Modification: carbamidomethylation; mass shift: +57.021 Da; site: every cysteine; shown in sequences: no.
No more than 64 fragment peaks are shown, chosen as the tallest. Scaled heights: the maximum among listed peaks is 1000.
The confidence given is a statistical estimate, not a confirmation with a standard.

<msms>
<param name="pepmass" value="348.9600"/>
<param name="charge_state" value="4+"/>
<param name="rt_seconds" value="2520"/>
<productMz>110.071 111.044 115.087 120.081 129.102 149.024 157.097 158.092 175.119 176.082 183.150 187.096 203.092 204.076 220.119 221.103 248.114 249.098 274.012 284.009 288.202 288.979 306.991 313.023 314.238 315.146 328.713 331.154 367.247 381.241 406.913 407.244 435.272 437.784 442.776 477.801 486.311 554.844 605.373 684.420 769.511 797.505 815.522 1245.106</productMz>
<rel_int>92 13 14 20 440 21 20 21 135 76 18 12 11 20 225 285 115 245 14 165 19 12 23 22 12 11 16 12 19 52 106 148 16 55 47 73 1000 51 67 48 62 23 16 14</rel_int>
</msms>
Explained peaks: y1 at 175.119, y2 at 288.202, y3 at 435.272, y5 at 605.373, y6++ at 381.241, y7++ at 437.784, y8++ at 486.311, y9++ at 554.844, b2 at 157.097, b11+++ at 406.913, y1-NH3 at 158.092, y8-NH3++ at 477.801, a2 at 129.102, int. PLR at 367.247, int. PLRGLF at 684.420, immonium H at 110.071, immonium F at 120.081, b11+++ M+1 at 407.244
Interpretation: GVQHPLRGLFLR (confident)
Mods: none | Monoisotopic mass: 1391.8150 Da | From protein: Vacuolar protein sorting-associated protein 35 (VPS35, Q96QK1) | Residues: 139-150 | Neutral mass: 1391.811 Da

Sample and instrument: Organism of origin: Homo sapiens. Enzymatic digestion was performed using trypsin. How were the ions fragmented? By HCD.